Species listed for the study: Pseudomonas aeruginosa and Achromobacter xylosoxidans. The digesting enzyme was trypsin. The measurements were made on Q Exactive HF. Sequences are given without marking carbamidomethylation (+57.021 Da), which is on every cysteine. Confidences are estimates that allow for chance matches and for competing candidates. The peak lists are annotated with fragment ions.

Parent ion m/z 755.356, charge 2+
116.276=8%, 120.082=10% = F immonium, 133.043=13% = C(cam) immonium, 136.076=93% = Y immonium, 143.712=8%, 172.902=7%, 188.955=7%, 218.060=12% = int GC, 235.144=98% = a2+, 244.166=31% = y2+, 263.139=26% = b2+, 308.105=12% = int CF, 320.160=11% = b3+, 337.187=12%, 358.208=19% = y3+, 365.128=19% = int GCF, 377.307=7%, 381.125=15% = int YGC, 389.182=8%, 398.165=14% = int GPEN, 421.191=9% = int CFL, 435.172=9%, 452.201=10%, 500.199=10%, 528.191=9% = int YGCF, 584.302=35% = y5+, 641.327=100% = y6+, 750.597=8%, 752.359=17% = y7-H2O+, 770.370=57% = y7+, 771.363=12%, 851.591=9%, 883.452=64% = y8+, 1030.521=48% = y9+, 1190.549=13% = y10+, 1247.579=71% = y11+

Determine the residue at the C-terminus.
Lysine, K.

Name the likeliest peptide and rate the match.
VYGCFLEGPENPK (confidence 0.99)

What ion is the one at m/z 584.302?
m/z: 584.302 | Ion: y5+ | Description: the last 5 residues (PENPK), charge 1+

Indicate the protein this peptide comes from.
Chitin-binding protein CbpD (cbpD, Q9I589, Pseudomonas aeruginosa), residues 36 to 48.